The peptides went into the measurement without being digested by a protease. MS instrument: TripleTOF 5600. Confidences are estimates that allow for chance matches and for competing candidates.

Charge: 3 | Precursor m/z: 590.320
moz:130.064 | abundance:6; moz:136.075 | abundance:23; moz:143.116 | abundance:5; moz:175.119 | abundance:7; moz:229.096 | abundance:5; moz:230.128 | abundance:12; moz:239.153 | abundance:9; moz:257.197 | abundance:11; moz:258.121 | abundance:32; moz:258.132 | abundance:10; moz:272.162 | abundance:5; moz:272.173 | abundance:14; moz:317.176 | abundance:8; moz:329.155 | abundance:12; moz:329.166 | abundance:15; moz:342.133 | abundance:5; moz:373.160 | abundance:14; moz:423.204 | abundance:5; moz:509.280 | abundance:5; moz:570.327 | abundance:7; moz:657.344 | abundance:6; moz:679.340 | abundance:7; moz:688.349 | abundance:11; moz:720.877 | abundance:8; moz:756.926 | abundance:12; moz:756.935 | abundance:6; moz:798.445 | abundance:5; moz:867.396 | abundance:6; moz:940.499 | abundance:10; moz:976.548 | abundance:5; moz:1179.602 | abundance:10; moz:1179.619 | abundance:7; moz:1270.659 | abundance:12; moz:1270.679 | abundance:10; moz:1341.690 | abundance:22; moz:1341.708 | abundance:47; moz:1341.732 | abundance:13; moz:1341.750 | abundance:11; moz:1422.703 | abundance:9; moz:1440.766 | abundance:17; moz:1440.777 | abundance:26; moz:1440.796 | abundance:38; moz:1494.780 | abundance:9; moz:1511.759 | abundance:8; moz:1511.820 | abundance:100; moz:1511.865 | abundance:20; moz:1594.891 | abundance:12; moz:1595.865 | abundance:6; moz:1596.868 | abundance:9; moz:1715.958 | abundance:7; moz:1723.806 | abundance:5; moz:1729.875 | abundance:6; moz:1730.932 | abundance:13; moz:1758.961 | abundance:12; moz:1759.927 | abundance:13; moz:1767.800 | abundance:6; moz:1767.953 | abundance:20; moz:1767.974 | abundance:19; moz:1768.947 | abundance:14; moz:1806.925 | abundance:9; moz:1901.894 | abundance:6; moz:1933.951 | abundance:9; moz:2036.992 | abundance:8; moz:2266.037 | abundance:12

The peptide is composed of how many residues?
16 residues in total.

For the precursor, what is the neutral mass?
With 1.00728 as the proton mass, (m/z − 1.00728) × 3 = 1767.938 Da.

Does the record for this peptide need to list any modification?
The answer is no.

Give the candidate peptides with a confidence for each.
AWAVAMINRQEIGGPR
Confidence: 0.99
Runners-up: n/a

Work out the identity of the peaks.
  1511.820 y14
  1341.708 y12
  258.121 b2
  1440.777 y13
  1440.766 b13
  329.166 b3
  1768.947 p
  272.173 y2
  230.128 a2
  1270.659 b11
  1494.780 y14-NH3
  1422.703 b13-H2O
  720.877 b13(2+)
  175.119 y1
  570.327 y10(2+)

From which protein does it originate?
Alpha-galactosidase A (GLA, P06280), residues 348 to 363.